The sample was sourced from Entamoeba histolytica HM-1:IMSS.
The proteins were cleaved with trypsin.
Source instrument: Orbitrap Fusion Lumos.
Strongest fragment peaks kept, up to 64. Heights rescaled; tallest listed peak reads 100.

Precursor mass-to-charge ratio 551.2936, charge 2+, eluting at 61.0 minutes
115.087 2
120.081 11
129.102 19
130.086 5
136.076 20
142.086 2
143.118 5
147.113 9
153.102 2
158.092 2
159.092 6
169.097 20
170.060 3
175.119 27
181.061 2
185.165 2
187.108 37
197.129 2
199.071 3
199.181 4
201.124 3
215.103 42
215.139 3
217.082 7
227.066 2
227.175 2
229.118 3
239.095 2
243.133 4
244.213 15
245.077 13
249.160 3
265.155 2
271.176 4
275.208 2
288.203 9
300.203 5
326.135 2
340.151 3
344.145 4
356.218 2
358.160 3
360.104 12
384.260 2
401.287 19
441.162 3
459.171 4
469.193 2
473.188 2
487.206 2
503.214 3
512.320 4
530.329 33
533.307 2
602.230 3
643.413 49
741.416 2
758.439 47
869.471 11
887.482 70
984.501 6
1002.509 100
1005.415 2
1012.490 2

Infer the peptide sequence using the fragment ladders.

The neutral mass is 1100.573 Da for the 2+ precursor at m/z 551.2936.

y ladder (C-terminus first), start = water + proton (19.018):
y1 175.119: +156.101 = R
y2 288.203: +113.084 = L/I
y3 401.287: +113.084 = L/I
y4 530.329: +129.042 = E
y5 643.413: +113.084 = L/I
y6 758.439: +115.026 = D
y7 887.482: +129.043 = E
y8 1002.509: +115.027 = D
MH+ exceeds the last y ion by 99.07, corresponding to V

For the b series, read from the N-terminus and start from a proton (1.007):
b2 215.103: +214.096 = a gap, perhaps D + V
b3 344.145: +129.042 = E
b4 459.171: +115.026 = D

VDEDLELLR matches; calculated mass 1100.571 Da. The ladders do not distinguish L from I.

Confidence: 0.99
Fragment ions: 175.119 = y(1); 288.203 = y(2); 401.287 = y(3); 530.329 = y(4); 643.413 = y(5); 758.439 = y(6); 887.482 = y(7); 1002.509 = y(8); 215.103 = b(2); 344.145 = b(3); 459.171 = b(4); 158.092 = y(1)-NH3; 271.176 = y(2)-NH3; 384.260 = y(3)-NH3; 512.320 = y(4)-H2O; 741.416 = y(6)-NH3; 869.471 = y(7)-H2O; 984.501 = y(8)-H2O; 326.135 = b(3)-H2O; 441.162 = b(4)-H2O; 187.108 = a(2); 199.181 = int(LL-CO); 201.124 = int(DL-CO); 215.139 = int(LE-CO); 217.082 = int(DE-CO); 227.066 = int(DE-H2O); 227.175 = int(LL); 229.118 = int(DL); 243.133 = int(LE); 245.077 = int(DE); 340.151 = int(EDL-H2O); 356.218 = int(LEL); 358.160 = int(EDL); 360.104 = int(DED); 473.188 = int(DEDL); 487.206 = int(EDLE)